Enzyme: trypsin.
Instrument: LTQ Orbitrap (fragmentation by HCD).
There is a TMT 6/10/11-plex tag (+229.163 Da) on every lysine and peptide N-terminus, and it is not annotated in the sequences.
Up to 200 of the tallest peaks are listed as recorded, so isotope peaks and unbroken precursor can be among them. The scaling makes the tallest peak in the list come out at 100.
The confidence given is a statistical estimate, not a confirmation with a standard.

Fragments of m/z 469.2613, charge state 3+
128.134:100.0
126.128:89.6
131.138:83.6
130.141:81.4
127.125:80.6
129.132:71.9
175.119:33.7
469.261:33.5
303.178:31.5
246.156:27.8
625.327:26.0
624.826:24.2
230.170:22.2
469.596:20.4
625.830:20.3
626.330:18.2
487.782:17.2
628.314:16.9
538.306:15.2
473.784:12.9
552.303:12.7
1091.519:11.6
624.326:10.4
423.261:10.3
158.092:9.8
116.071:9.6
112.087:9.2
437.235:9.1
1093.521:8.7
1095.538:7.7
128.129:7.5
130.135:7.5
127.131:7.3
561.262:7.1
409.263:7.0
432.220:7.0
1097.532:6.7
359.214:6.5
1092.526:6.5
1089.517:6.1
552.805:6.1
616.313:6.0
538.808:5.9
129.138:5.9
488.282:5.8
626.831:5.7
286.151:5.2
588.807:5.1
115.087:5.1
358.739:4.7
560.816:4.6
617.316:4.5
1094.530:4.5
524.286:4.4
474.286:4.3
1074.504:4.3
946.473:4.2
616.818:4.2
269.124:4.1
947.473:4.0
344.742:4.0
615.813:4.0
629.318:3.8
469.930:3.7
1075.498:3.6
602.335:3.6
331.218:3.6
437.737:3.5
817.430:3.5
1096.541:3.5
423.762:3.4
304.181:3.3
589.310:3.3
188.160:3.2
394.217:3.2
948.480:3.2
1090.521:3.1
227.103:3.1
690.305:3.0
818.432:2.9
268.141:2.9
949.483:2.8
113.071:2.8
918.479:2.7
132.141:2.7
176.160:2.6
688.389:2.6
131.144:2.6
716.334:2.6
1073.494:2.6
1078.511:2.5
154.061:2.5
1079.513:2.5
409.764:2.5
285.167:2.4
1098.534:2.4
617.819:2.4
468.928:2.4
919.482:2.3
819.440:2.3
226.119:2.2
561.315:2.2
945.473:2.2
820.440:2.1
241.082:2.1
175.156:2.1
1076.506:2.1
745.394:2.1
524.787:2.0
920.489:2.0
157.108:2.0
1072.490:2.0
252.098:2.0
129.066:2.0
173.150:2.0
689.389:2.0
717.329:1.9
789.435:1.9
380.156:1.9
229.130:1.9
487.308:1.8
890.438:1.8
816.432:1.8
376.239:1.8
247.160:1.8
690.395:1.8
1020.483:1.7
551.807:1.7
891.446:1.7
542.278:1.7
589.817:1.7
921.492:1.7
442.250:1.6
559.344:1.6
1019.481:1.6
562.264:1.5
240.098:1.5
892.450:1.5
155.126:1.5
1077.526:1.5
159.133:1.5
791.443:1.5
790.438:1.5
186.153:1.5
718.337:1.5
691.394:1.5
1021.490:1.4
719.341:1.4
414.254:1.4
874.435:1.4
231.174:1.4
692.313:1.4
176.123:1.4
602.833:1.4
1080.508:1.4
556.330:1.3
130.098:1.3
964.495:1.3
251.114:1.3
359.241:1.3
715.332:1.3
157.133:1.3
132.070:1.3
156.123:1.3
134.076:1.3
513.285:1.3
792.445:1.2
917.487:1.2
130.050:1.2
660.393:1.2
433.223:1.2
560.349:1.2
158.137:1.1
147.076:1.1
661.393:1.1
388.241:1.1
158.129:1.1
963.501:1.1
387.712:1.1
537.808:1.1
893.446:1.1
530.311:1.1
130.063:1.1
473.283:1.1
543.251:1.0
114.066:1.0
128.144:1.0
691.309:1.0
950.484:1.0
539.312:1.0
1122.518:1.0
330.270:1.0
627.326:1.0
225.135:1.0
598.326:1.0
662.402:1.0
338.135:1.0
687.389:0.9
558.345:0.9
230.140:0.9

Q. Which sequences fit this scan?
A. EKEEEQR
Conf.: high, 99%

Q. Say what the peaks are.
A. [(128.134, "tag reporter"), (126.128, "tag reporter"), (131.138, "tag reporter"), (130.141, "tag reporter"), (127.125, "tag reporter"), (129.132, "tag reporter"), (175.119, "y(1)"), (469.261, "p^3"), (303.178, "y(2)"), (230.170, "cleaved tag"), (469.596, "p^3 isotope"), (487.782, "b(4)^2"), (552.303, "b(5)^2"), (423.261, "b(3)^2"), (158.092, "y(1)-NH3"), (112.087, "imm. R-NH3"), (128.129, "tag reporter"), (130.135, "tag reporter"), (127.131, "tag reporter"), (561.262, "y(4)"), (432.220, "y(3)"), (359.214, "b(1)"), (552.805, "b(5)^2 isotope"), (129.138, "tag reporter"), (488.282, "b(4)^2 isotope"), (286.151, "y(2)-NH3"), (358.739, "b(2)^2"), (524.286, "y(6)^2"), (469.930, "p^3 2nd isotope"), (331.218, "a(1)"), (423.762, "b(3)^2 isotope"), (304.181, "y(2) isotope"), (690.305, "y(5)"), (132.141, "tag reporter isotope"), (131.144, "tag reporter"), (285.167, "y(2)-H2O"), (745.394, "KEEE internal"), (524.787, "y(6)^2 isotope"), (157.108, "y(1)-H2O"), (562.264, "y(4) isotope"), (414.254, "b(3)-H2O^2"), (231.174, "cleaved tag isotope"), (176.123, "y(1) isotope"), (359.241, "b(2)^2 isotope"), (433.223, "y(3) isotope"), (543.251, "y(4)-H2O"), (691.309, "y(5) isotope")]

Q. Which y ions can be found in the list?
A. y1, y2, y3, y4, y5 and y6.

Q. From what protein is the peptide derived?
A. Centrosome and spindle pole-associated protein 1 (CSPP1, Q1MSJ5), residues 823 to 829.